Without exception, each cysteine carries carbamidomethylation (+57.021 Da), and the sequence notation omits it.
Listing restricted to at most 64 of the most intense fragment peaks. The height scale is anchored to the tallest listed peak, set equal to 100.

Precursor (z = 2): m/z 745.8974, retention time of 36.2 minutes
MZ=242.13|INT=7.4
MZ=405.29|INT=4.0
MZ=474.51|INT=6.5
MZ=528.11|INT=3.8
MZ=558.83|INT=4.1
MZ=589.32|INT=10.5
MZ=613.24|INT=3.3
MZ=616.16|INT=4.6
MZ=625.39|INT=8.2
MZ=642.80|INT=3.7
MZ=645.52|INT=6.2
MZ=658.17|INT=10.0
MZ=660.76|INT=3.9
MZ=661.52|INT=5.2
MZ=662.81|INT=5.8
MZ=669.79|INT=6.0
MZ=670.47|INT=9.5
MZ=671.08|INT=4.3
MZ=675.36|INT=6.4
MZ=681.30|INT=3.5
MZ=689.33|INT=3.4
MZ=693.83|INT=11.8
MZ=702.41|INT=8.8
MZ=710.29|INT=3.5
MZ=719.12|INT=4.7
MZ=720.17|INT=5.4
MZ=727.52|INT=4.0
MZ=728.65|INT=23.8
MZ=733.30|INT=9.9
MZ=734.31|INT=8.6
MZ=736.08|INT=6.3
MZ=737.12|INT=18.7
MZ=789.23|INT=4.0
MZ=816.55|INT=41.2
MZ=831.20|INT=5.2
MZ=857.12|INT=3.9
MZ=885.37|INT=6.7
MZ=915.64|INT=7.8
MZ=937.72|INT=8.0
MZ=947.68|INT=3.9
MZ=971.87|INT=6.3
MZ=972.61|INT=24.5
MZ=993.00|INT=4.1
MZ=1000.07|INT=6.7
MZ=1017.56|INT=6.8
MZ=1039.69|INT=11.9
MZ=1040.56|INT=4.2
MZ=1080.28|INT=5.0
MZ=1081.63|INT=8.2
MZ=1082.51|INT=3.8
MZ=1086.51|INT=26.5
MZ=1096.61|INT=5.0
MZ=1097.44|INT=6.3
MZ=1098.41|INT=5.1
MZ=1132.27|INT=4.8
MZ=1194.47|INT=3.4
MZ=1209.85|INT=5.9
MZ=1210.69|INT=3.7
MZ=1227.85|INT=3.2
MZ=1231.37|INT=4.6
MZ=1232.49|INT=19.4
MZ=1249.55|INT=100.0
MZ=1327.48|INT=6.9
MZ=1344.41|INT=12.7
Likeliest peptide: LQYNGVNLDDLVK (almost certain, 99%)
Modifications: none
Molecular formula: C66H107N17O22
Mass error: +1.7 ppm
Bonds covered: 10 of 12
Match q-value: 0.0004
Observed mass: 1489.780 Da
Residues the ladder does not order: D10-V12
Peak identities:
- y11, 1249.55
- y7, 816.55
- y10, 1086.51
- y9, 972.61
- y11-NH3, 1232.49
- precursor-H2O++, 737.12
- b12, 1344.41
- y5, 589.32
- b6-NH3, 658.17
- y6, 702.41
- y11++, 625.39
- y8, 915.64
- b2, 242.13
- b9, 1017.56
- b8-NH3, 885.37
- b6, 675.36
- b7, 789.23
- b3, 405.29
- y12++, 689.33

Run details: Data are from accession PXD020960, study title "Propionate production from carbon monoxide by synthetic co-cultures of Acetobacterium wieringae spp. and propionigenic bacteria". Species in the dataset: Acetobacterium wieringae and Anaerotignum neopropionicum DSM 3847. Conditions of this sample: strain: Acetobacterium wieringae strain JM + Anaerotignum neopropionicum DSM 3847; material: cell pellet; treatment: carbon monoxide with 20 mM acetate; medium: basal medium with 1 mM formate, 0.1 g/L yeast extract, 20 mM acetate, CO/N2/CO2 (50:30:20) headspace; time: day 4; extract: SDS lysate, in-gel trypsin digest; fraction: gel slice 2. The digest was prepared with trypsin. MS instrument: LTQ Orbitrap | fragmentation: CID. Low-resolution MS/MS; allow 0.5 m/z on fragment masses.